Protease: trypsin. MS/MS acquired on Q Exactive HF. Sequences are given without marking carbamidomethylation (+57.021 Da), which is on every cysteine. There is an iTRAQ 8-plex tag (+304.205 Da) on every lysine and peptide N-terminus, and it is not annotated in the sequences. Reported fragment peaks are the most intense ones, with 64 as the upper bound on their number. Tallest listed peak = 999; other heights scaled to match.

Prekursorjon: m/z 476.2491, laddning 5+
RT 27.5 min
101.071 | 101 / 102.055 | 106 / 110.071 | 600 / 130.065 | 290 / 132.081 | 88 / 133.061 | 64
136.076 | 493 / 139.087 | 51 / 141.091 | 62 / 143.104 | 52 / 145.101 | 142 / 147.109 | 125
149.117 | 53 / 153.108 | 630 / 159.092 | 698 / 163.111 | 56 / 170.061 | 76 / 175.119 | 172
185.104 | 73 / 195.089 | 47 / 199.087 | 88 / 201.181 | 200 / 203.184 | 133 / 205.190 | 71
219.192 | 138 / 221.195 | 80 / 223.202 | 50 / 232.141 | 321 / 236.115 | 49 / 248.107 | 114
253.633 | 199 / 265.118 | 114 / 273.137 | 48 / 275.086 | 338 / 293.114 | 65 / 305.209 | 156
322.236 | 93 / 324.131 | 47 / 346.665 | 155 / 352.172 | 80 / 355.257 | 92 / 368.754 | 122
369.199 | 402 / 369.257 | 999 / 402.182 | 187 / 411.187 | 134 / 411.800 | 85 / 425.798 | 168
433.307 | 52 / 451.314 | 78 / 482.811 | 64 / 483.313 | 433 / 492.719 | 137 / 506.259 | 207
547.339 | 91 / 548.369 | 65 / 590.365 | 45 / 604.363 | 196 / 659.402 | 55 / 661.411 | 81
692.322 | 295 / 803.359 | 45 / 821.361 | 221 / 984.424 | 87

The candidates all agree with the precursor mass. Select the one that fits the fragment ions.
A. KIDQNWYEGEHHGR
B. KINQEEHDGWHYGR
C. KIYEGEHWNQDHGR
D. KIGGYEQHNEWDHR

Option: A; peptide: KIDQNWYEGEHHGR.

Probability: 0.99
Marked peaks: [(175.119, "y1"), (232.141, "y2"), (369.199, "y3"), (185.104, "y3++"), (506.259, "y4"), (253.633, "y4++"), (692.322, "y6"), (346.665, "y6++"), (821.361, "y7"), (411.187, "y7++"), (984.424, "y8"), (492.719, "y8++"), (369.257, "b1++"), (425.798, "b2++"), (483.313, "b3++"), (547.339, "b4++"), (604.363, "b5++"), (352.172, "y3-NH3"), (803.359, "y7-H2O"), (402.182, "y7-H2O++"), (195.089, "internal HG"), (265.118, "internal YE-CO"), (293.114, "internal YE"), (324.131, "internal GEH"), (101.071, "imm(Q)"), (102.055, "imm(E)"), (110.071, "imm(H)"), (136.076, "imm(Y)"), (159.092, "imm(W)")]